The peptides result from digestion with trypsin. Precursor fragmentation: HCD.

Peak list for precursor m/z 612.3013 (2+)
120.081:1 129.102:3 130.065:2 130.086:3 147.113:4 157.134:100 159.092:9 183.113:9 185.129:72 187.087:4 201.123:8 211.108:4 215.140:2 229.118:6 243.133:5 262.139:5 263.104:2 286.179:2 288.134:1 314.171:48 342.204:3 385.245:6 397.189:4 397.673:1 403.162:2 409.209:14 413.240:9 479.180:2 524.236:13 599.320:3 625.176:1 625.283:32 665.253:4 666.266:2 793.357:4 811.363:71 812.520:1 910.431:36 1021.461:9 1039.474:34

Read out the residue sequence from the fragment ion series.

The precursor at m/z 612.3013 with charge 2+ has a neutral mass of 1222.588 Da.

The y ladder begins at 19.018 (water plus a proton) and is read from the C-terminus:
y1 147.113: +128.095 = K
y2 262.139: +115.026 = a mass that would fit D
y3 409.209: +147.070 = F
y4 524.236: +115.027 = D
y5 625.283: +101.047 = T
y6 811.363: +186.080 = W
y7 910.431: +99.068 = V
y8 1039.474: +129.043 = E
Delta mass, final y ion to intact peptide (MH+): 184.12 = maybe A + L/I; order not shown

From the N-terminus, the b series, with one proton (1.007) as its origin:
b2 185.129: +184.122 = maybe A + L/I; order not shown
b3 314.171: +129.042 = E
b4 413.240: +99.069 = V
b5 599.320: +186.080 = W

The steps fix <gap 184.122>EVWTDF<gap 115.026>K, where a mass stands for residues that they leave open.

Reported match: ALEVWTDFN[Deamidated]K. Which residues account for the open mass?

184.122: AL, 184.121 by calculation
115.026: N[Deamidated], 115.027 by calculation
Peptide mass: 1222.587 Da (calculated).

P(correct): 99%
Identified fragments:
- F immonium, 120.081
- y1-H2O, 129.102
- y1-NH3, 130.086
- y1, 147.113
- a2, 157.134
- W immonium, 159.092
- b2, 185.129
- EV-CO internal, 201.123
- EV-H2O internal, 211.108
- LE-CO internal, 215.140
- EV internal, 229.118
- LE internal, 243.133
- y2, 262.139
- DF internal, 263.104
- a3, 286.179
- WT internal, 288.134
- b3, 314.171
- LEV internal, 342.204
- a4, 385.245
- y6-NH3^2, 397.673
- WTD internal, 403.162
- y3, 409.209
- b4, 413.240
- TDFN[Deamidated] internal, 479.180
- y4, 524.236
- b5, 599.320
- y5, 625.283
- y6-H2O, 793.357
- y6, 811.363
- y7, 910.431
- y8-H2O, 1021.461
- y8, 1039.474